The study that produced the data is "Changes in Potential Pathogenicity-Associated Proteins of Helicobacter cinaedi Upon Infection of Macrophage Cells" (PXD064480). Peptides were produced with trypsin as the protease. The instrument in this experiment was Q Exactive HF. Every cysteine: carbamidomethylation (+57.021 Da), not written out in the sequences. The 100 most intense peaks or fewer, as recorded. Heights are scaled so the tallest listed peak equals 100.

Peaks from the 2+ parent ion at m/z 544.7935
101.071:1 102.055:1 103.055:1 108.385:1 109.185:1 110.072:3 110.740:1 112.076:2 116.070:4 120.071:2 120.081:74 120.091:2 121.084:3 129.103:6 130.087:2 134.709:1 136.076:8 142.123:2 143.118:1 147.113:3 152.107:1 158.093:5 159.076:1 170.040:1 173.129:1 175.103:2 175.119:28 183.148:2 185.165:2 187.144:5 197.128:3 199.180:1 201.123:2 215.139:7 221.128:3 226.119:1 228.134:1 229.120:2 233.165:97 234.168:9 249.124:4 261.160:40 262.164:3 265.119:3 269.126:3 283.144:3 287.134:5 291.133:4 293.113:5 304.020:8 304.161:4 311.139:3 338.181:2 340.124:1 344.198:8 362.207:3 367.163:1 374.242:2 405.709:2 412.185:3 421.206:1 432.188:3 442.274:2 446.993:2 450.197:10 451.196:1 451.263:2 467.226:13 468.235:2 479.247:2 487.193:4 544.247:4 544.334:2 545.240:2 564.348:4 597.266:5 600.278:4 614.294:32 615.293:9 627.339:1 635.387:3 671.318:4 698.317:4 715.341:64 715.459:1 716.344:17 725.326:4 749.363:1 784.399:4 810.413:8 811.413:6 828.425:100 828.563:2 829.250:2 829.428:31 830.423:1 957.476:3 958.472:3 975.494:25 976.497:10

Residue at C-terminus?
The residue is arginine (R).

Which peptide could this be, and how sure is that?
LFLTFYER - 99%

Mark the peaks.
175.12 y1+, 304.16 y2+, 467.23 y3+, 614.29 y4+, 715.34 y5+, 828.43 y6+, 975.49 y7+, 261.16 b2+, 374.24 b3+, 158.09 y1-NH3+, 287.13 y2-NH3+, 450.20 y3-NH3+, 597.27 y4-NH3+, 698.32 y5-NH3+, 810.41 y6-H2O+, 405.71 y6-H2O++, 957.48 y7-H2O+, 479.25 y7-H2O++, 233.17 a2+, 187.14 int. LT-CO, 197.13 int. LT-H2O, 215.14 int. LT, 221.13 int. TF-CO, 249.12 int. TF, 265.12 int. YE-CO, 283.14 int. FY-CO, 293.11 int. YE, 311.14 int. FY, 344.20 int. FLT-H2O, 362.21 int. FLT, 412.19 int. TFY, 102.06 Imm-E, 120.08 Imm-F, 136.08 Imm-Y, 121.08 Imm-F isotope, 234.17 a2+ isotope, 262.16 b2+ isotope, 451.20 y3-NH3+ isotope, 615.29 y4+ isotope, 716.34 y5+ isotope, 811.41 y6-H2O+ isotope, 829.43 y6+ isotope, 958.47 y7-H2O+ isotope, 976.50 y7+ isotope

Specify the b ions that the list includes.
b2 and b3.

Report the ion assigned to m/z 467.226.
At m/z 467.226 the ion is y3+, which denotes the last 3 residues (YER), charge 1+.

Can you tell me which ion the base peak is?
The annotation at m/z 828.425 is y6+, which stands for the last 6 residues (LTFYER), charge 1+.

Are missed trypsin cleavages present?
None.